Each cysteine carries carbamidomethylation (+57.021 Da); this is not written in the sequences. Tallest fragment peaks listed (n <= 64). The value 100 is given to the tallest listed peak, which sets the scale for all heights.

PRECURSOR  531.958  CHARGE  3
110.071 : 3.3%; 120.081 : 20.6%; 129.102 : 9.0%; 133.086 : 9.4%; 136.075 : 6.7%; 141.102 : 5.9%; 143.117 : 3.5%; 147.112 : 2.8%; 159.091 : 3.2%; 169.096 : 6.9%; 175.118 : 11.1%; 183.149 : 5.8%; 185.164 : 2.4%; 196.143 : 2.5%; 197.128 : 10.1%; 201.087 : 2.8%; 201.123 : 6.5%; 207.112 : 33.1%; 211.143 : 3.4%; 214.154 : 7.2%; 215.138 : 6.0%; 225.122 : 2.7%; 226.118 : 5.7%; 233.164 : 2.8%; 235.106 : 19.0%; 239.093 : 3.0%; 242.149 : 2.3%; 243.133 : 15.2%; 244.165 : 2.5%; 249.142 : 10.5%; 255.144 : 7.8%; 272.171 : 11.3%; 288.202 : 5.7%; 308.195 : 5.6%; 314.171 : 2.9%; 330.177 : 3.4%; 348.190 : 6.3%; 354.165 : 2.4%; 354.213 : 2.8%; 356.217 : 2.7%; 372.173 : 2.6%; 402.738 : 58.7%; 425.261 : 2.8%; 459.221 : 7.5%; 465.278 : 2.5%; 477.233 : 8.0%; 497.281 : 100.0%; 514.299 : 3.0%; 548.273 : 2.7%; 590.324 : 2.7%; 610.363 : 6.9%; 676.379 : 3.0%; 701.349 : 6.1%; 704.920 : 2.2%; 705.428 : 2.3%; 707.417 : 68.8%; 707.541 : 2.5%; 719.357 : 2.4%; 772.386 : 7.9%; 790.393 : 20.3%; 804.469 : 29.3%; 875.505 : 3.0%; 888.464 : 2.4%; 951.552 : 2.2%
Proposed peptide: SFLELEAPPLPQPR [99%]
Modified residues: none
Matched intensity: 82%
Backbone bonds with an ion: 10 of 13
Species: Homo sapiens
Observed mass: 1592.852 Da
Order not shown by the fragments: S1-F2, L5-E6, P11-Q12
Labelled peaks: 175.118 y1, 272.171 y2, 497.281 y4, 249.142 y4++, 610.363 y5, 707.417 y6, 354.213 y6++, 804.469 y7, 402.738 y7++, 875.505 y8, 235.106 b2, 348.190 b3, 477.233 b4, 719.357 b6, 790.393 b7, 255.144 y2-NH3, 330.177 b3-H2O, 459.221 b4-H2O, 701.349 b6-H2O, 772.386 b7-H2O, 207.112 a2, 141.102 internal AP-CO, 169.096 internal AP, 183.149 internal PL-CO, 201.087 internal EA, 211.143 internal PL, 215.138 internal LE-CO, 225.122 internal LE-H2O, 226.118 internal PQ, 243.133 internal LE, 308.195 internal PPL, 314.171 internal LEA, 354.165 internal ELE-H2O, 356.217 internal LEL, 372.173 internal ELE, 120.081 immonium F

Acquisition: Sample origin: Homo sapiens. Proteins were subjected to digestion with trypsin. Dissociation method: HCD.